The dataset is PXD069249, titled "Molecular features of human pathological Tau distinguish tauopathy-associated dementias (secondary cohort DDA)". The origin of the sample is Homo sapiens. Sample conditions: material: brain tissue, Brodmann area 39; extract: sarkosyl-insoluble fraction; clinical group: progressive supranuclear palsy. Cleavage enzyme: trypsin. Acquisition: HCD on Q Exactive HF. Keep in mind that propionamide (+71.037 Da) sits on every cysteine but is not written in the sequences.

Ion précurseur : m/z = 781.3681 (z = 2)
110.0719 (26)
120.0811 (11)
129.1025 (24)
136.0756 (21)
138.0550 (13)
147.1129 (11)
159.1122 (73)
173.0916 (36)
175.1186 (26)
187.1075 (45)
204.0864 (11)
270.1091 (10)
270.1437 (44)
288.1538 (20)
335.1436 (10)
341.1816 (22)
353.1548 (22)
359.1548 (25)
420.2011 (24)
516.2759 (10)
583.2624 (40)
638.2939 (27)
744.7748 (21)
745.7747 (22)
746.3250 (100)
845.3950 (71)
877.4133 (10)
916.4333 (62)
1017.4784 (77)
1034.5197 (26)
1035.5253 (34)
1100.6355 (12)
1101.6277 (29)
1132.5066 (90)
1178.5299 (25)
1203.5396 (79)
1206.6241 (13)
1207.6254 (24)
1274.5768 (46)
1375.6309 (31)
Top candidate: SVTAADTAVYYCAR
Assignment confidence: 99%
Lower-ranked matches: none
Chemical formula: C67H104N18O23S | Calculated monoisotopic mass: 1560.7242 Da | Matched intensity: 71% | Cleavages seen: 11 of 13 | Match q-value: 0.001 | Specificity: one end was not made by the enzyme
Peak annotations: imm Y at 136.0756 | a2 at 159.1122 | internal-TA at 173.0916 | y1 at 175.1186 | b2 at 187.1075 | b3-H2O at 270.1437 | b3 at 288.1538 | b4-H2O at 341.1816 | internal-TAAD at 359.1548 | y3 at 420.2011 | y4 at 583.2624 | y5 at 746.3250 | y6 at 845.3950 | y7 at 916.4333 | y8 at 1017.4784 | y9 at 1132.5066 | y10 at 1203.5396 | y11 at 1274.5768 | y12 at 1375.6309